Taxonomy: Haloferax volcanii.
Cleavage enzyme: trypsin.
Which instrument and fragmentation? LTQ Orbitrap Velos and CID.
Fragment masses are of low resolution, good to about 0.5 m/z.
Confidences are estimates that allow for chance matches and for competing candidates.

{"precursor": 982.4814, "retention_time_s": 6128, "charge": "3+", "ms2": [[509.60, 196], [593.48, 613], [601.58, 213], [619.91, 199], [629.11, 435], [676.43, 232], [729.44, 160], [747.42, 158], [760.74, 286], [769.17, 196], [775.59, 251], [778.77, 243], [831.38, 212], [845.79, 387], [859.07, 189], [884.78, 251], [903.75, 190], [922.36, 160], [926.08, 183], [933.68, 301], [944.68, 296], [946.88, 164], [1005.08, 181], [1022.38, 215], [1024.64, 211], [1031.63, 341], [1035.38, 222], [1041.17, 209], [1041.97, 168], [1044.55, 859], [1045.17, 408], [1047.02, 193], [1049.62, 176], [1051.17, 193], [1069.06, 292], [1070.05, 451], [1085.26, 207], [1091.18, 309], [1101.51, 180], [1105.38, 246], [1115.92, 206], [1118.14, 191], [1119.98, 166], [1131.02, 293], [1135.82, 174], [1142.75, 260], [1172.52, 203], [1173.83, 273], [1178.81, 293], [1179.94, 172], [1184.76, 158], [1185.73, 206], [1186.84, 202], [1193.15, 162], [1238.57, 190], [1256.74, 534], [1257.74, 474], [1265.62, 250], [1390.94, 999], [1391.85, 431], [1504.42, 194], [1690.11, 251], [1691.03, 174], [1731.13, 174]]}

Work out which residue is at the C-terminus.
Arginine, written R.

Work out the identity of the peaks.
mz,ion
601.58,y7
831.38,y9
944.68,y10
1031.63,y11
1178.81,y12
1390.94,y14
1690.11,y17
845.79,y17^2+
1135.82,y23^2+
676.43,b5
775.59,b6
933.68,b8
1185.73,b10
593.48,b10^2+
1256.74,b11
629.11,b11^2+
778.77,b14^2+
884.78,b16^2+
1115.92,b20^2+
1179.94,y12 M+1
1257.74,b11 M+1
1391.85,y14 M+1
1691.03,y17 M+1

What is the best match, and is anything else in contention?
{"MRQFIVTGHDAPTTPDFSLDDIAGGAGR": 0.99}

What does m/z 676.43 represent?
m/z 676.43 is due to b5, that is, the first 5 residues (MRQFI), charge 1+.